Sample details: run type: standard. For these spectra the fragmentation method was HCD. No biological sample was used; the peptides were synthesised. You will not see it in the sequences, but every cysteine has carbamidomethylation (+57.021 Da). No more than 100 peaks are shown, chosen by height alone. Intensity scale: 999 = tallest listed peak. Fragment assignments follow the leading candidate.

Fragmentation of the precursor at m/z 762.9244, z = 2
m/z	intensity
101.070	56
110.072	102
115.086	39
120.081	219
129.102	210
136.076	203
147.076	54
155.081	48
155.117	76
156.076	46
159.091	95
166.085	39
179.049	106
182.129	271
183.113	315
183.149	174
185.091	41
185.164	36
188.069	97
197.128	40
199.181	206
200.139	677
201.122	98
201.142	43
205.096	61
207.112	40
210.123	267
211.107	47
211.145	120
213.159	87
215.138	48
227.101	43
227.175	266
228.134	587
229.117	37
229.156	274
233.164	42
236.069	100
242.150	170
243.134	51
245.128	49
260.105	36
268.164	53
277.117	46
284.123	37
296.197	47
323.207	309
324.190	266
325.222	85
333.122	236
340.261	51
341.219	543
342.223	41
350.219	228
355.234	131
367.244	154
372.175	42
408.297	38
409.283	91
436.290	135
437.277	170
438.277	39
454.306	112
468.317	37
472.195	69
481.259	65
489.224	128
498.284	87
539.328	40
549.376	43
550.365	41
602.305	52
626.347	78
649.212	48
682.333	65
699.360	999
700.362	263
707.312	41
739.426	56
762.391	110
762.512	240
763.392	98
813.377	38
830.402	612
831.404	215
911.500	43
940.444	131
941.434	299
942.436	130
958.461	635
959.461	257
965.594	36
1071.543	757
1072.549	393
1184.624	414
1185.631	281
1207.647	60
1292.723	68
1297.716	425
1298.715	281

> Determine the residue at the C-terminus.
Cysteine, symbol C.

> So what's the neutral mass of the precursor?
Multiplying (m/z − 1.00728) by 2 gives a neutral mass of 1523.834 Da.

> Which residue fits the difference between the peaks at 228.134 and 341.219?
gap=113.085; residue=leucine or isoleucine (L/I); residue mass=113.084

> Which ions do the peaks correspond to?
y1 +C	179.05
y2 +G	236.07
y3 +P	333.12
y4 +R	489.22
y5 +L	602.31
y6 +P	699.36
y7 +M	830.40
y8 +Q	958.46
y9 +L	1071.54
y10 +L	1184.62
y11 +L	1297.72
b2 +QV	228.13
b3 +L	341.22
b4 +L	454.31
y4-17	472.20
y6-17	682.33
y7-17	813.38
y8-17	941.43
b2-18	210.12
b2-17	211.11
b3-18	323.21
b3-17	324.19
b4-18	436.29
b4-17	437.28
b5-18	549.38
b5-17	550.37
a1	101.07
a2	200.14
int(PG)	155.08
int(PL-28)	183.15
int(VL-28)	185.16
int(LL-28)	199.18
int(PL)	211.15
int(VL)	213.16
int(LL)	227.18
int(LQ)	242.15
int(QM)	260.11
int(LLL)	340.26
int(LLQ)	355.23
int(PLR)	367.24
int(LLLQ)	468.32
int(MPLR)	498.28
a2 isotope	201.14
b3 isotope	342.22
b4-17 isotope	438.28
y6 isotope	700.36
y7 isotope	831.40
y8-17 isotope	942.44
y8 isotope	959.46
y9 isotope	1072.55
y10 isotope	1185.63
y11 isotope	1298.72

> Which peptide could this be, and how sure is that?
QVLLLQMPLRPGC (0.99)

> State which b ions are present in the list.
b2, b3 and b4.